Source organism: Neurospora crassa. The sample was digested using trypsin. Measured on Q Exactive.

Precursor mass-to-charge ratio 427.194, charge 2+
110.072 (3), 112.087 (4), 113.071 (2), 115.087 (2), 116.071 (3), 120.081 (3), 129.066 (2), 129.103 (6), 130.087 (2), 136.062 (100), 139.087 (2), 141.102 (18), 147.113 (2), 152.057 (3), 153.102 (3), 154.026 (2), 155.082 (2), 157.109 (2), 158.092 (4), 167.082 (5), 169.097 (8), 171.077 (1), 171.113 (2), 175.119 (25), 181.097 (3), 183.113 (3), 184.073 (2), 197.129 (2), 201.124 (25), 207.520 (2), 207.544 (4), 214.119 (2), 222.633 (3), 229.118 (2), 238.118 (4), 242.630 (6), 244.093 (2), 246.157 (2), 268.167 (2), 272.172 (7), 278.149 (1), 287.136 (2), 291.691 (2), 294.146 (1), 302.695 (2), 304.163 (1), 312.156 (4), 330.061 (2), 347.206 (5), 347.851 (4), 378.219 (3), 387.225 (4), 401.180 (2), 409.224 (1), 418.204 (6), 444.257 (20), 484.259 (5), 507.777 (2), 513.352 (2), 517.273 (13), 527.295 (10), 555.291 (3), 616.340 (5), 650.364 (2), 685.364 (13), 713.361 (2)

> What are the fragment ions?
{"175.119": "y1+", "246.157": "y2+", "347.206": "y3+", "444.257": "y4+", "222.633": "y4++", "229.118": "b2+", "157.109": "y1-H2O+", "158.092": "y1-NH3+", "214.119": "y4-NH3++", "527.295": "y5-H3PO4+", "312.156": "b3-H3PO4+", "201.124": "a2+", "112.087": "imm. R-NH3"}

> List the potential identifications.
DLT(ph)PTAR (0.99)

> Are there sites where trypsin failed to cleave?
It has none.